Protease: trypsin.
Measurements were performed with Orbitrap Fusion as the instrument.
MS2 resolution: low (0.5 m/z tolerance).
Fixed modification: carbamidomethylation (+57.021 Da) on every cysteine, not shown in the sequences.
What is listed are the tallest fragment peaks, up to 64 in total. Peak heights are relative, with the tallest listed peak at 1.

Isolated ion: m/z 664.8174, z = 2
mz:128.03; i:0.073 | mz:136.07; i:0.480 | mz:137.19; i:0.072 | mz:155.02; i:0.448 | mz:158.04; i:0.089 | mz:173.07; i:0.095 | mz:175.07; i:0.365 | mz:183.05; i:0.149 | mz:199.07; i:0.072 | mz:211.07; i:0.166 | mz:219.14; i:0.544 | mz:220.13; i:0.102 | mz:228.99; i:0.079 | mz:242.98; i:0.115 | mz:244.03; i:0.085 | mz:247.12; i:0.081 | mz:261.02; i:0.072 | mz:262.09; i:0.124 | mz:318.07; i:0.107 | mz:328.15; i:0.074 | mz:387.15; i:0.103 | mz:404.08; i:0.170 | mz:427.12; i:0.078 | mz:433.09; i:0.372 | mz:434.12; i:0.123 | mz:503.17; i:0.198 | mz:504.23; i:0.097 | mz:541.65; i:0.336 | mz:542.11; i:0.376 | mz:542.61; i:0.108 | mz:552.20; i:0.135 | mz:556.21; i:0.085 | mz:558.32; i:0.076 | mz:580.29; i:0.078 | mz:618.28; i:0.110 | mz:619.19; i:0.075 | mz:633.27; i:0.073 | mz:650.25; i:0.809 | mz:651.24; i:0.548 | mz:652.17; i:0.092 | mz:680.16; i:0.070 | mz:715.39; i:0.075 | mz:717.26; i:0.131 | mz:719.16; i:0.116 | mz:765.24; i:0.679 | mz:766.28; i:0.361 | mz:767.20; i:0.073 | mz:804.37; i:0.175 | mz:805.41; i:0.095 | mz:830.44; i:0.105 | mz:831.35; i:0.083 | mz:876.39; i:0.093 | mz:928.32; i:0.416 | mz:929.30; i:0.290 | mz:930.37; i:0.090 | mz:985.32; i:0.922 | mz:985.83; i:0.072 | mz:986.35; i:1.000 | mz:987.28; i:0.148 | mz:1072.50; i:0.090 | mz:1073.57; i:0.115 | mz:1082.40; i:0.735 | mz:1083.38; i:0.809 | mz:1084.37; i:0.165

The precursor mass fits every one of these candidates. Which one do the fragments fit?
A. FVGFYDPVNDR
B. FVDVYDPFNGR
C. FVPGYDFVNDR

Option C. b and y ions matched in the spectrum: 7 for A, 4 for B and 10 for C.

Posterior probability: 99%
Fragment assignments: 136.07 immonium Y, 158.04 y1-NH3+, 175.07 y1+, 219.14 a2+, 228.99 b2-H2O+, 247.12 b2+, 387.15 y3-NH3+, 404.08 y3+, 503.17 y4+, 542.11 y9++, 633.27 y5-NH3+, 650.25 y5+, 765.24 y6+, 766.28 y6+ 13C, 928.32 y7+, 929.30 y7+ 13C, 985.32 y8+, 1082.40 y9+